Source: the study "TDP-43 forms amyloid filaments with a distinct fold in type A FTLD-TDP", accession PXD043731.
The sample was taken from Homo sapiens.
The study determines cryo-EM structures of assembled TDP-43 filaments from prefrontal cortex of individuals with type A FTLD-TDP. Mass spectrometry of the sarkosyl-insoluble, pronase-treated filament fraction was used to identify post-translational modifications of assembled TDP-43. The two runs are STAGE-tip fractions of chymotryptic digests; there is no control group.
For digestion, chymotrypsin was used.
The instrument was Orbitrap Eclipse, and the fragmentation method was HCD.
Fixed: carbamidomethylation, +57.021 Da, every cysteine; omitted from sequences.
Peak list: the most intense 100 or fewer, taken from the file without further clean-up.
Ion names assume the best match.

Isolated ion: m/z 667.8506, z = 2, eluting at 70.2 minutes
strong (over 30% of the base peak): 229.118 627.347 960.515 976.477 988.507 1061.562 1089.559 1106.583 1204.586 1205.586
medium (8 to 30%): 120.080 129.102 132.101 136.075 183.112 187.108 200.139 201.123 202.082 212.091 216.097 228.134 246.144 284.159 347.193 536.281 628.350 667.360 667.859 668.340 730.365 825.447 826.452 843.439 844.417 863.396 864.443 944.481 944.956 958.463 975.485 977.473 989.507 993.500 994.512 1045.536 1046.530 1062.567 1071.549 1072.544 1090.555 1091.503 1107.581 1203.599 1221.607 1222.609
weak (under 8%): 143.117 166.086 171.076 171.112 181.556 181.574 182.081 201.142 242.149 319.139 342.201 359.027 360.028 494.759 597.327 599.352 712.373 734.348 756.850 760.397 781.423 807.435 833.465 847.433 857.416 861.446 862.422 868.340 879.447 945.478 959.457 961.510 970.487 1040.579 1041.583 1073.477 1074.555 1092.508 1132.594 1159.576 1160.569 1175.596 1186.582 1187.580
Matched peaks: {"132.101": "y1", "136.075": "imm Y", "201.123": "a2", "216.097": "internal TN", "228.134": "y2-H2O", "229.118": "b2", "246.144": "y2", "342.201": "b3", "347.193": "y3", "494.759": "b8^2+", "536.281": "b9-H2O^2+", "599.352": "a5", "627.347": "b5", "628.350": "b5 isotope", "807.435": "b7-H2O", "825.447": "b7", "826.452": "b7 isotope", "847.433": "y7-NH3", "960.515": "a8", "961.510": "a8 isotope", "975.485": "y8-H2O", "976.477": "y8-NH3", "977.473": "y8-NH3 isotope", "988.507": "b8", "989.507": "b8 isotope", "993.500": "y8", "1061.562": "a9", "1062.567": "a9 isotope", "1071.549": "b9-H2O", "1072.544": "b9-H2O isotope", "1089.559": "b9", "1090.555": "b9 isotope", "1106.583": "y9", "1107.581": "y9 isotope", "1175.596": "a10", "1186.582": "b10-NH3", "1187.580": "b10-NH3 isotope", "1203.599": "b10", "1204.586": "y10-NH3", "1205.586": "y10-NH3 isotope", "1221.607": "y10", "1222.609": "y10 isotope"}
Peptide call: LDIERPTYTNL, secure, 99%
Formula: C59H95N15O20 | Theoretical neutral mass: 1333.6878 Da | Mass error: -0.8 ppm | Cleavage: one end was not made by the enzyme